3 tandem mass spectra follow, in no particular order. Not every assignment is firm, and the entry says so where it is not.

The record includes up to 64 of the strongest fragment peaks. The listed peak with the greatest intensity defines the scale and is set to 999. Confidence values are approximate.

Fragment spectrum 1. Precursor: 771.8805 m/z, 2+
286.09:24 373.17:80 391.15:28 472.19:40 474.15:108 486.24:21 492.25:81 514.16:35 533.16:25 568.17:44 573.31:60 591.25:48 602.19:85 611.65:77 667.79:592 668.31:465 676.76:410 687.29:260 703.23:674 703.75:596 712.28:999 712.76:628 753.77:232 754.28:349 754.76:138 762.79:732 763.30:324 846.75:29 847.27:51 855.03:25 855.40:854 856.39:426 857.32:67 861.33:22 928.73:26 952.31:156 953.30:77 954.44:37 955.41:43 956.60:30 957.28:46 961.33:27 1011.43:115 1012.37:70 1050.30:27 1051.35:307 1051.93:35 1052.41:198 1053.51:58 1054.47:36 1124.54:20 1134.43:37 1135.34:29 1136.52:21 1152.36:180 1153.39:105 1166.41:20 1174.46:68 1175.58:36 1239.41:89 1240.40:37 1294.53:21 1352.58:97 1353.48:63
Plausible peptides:
* GTLEGHNGWVTSLAT	very likely
Modified residues: none; Backbone bonds with an ion: 6 of 14
Peak labels:
391.15 → y4+
492.25 → y5+
591.25 → y6+
952.31 → b9+
1051.35 → b10+
1152.36 → b11+
1239.41 → b12+
1352.58 → b13+
676.76 → b13++
712.28 → b14++
286.09 → y3-H2O+
474.15 → y5-H2O+
1134.43 → b11-H2O+
762.79 → parent-H2O++
953.30 → b9+ 13C
1153.39 → b11+ 13C
1240.40 → b12+ 13C
1353.48 → b13+ 13C

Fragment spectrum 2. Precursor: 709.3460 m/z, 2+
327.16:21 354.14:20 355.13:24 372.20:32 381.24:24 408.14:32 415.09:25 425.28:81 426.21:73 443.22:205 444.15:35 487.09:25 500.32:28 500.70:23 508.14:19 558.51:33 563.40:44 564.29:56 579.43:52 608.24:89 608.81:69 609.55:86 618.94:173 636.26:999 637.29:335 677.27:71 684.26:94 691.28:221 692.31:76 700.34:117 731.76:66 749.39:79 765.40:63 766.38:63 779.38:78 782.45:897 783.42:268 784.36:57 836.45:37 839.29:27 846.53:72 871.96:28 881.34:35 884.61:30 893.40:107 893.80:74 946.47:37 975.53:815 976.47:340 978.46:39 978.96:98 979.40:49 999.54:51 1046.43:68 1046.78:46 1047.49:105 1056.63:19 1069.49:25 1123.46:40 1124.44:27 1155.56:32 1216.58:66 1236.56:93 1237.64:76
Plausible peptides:
* SNGLAPEIPEDLY	near certain
Modified residues: none; Backbone bonds with an ion: 7 of 12
Peak labels:
636.26 → y5+
749.39 → y6+
975.53 → y8+
1046.43 → y9+
1216.58 → y11+
372.20 → b4+
443.22 → b5+
782.45 → b8+
1123.46 → b11+
1236.56 → b12+
354.14 → b4-H2O+
355.13 → b4-NH3+
425.28 → b5-H2O+
765.40 → b8-NH3+
700.34 → parent-H2O++
444.15 → b5+ 13C
637.29 → y5+ 13C
783.42 → b8+ 13C
976.47 → y8+ 13C
1124.44 → b11+ 13C
1237.64 → b12+ 13C

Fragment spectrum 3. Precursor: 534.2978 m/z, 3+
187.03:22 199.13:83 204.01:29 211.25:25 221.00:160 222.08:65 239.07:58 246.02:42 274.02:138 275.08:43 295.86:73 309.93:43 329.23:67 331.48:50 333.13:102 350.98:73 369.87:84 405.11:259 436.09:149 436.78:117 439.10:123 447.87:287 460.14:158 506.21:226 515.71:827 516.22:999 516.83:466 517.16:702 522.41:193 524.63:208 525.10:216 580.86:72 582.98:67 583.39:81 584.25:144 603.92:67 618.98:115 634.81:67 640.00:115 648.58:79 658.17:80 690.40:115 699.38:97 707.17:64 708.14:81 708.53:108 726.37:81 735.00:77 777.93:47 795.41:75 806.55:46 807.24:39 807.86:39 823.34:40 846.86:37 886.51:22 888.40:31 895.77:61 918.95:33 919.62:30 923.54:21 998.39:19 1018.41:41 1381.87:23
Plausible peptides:
* GEALLVVLVSSVTEAN	likely
Peak labels:
204.01 → y2+
333.13 → y3+
707.17 → y7+
806.55 → y8+
919.62 → y9+
1018.41 → y10+
583.39 → b6+
795.41 → b8+
447.87 → b9++
584.25 → b12++
634.81 → b13++
699.38 → b14++
735.00 → b15++
516.22 → y5-NH3+
439.10 → b9-H2O++
690.40 → b14-H2O++ or y7-NH3+
726.37 → b15-H2O++ or b15-NH3++

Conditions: Sample: Saccharomyces cerevisiae. Proteins were proteolysed with trypsin. Instrument used: Orbitrap Eclipse. Low-resolution MS/MS; allow 0.5 m/z on fragment masses.